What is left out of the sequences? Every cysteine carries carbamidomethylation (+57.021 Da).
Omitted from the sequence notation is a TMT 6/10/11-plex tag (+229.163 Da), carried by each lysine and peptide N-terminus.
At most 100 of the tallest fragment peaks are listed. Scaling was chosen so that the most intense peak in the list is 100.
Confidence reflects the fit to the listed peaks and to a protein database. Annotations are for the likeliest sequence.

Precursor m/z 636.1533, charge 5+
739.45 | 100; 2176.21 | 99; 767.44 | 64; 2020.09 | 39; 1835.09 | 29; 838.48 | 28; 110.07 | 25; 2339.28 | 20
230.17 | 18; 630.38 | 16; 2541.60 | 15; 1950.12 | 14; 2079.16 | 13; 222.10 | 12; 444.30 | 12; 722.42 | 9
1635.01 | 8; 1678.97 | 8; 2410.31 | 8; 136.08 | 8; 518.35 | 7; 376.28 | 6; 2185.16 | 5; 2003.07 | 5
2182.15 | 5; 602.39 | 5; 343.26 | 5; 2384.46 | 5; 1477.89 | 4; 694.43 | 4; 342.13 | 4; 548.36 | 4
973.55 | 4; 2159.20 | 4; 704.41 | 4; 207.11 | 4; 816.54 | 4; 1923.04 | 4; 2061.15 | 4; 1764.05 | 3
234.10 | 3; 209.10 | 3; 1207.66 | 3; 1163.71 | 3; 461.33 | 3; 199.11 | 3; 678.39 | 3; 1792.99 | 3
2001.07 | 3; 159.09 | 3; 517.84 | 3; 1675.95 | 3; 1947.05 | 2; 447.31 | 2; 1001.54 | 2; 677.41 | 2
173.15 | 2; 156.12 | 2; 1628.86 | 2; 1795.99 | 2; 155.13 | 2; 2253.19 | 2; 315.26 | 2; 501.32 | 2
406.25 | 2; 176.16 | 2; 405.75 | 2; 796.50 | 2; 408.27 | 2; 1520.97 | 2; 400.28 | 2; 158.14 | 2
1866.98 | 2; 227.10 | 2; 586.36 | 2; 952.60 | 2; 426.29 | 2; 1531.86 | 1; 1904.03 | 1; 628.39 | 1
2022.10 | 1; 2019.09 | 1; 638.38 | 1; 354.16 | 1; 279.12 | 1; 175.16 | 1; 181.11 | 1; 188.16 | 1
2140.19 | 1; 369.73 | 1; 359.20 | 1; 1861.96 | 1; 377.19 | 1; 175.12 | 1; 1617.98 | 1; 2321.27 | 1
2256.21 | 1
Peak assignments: y1 +K = 376.28; y2 +A = 447.31; y3 +T = 548.36; y4 +E = 677.41; y5^2+ +K = 517.84; y6 +E = 1163.71; y7 +K = 1520.97; y8 +N = 1635.01; y9 +E = 1764.05; y10 +A = 1835.09; y11 +D = 1950.12; y12 +E = 2079.16; y13 +P = 2176.21; y14 +Y = 2339.28; y15 +A = 2410.31; b1 +L = 343.26; b2 +T = 444.30; b3 +W = 630.38; b4 +H = 767.44; b5 +A = 838.48; b6 +Y = 1001.54; y8-17 = 1617.98; y12-18 = 2061.15; y13-17 = 2159.20; y14-18 = 2321.27; b2-18 = 426.29; a1 = 315.26; a3 = 602.39; a4 = 739.45; a6 = 973.55; internal-HA-28 = 181.11; internal-PE-28 = 199.11; internal-HA = 209.10; internal-PE = 227.10; internal-PED = 342.13; immonium H = 110.07; immonium Y = 136.08; immonium W = 159.09; intact tag = 230.17
Sequence: LTWHAYPEDAENKEKETAK
Chance of being right: 99%
Chemical formula: C132[13C]16H230N30[15N]4O42
Theoretical neutral mass: 3175.7325 Da
Mass error: -0.8 ppm
Share of listed intensity explained: 72%
Backbone bonds with an ion: 18 of 18
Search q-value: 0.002
Protein: Chromobox protein homolog 5 (CBX5, P45973)
Protein positions: 172-190
Protein's organism: Homo sapiens
Observed mass: 3175.730 Da
Residues the ladder does not order: none

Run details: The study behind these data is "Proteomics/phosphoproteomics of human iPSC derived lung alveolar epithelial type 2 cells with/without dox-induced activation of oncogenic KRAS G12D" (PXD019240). The sample was obtained from Homo sapiens. Digestion enzyme: trypsin. MS/MS acquired on Q Exactive HF-X. Processing: isotope clusters collapsed and converted to charge 1; other peaks left as measured.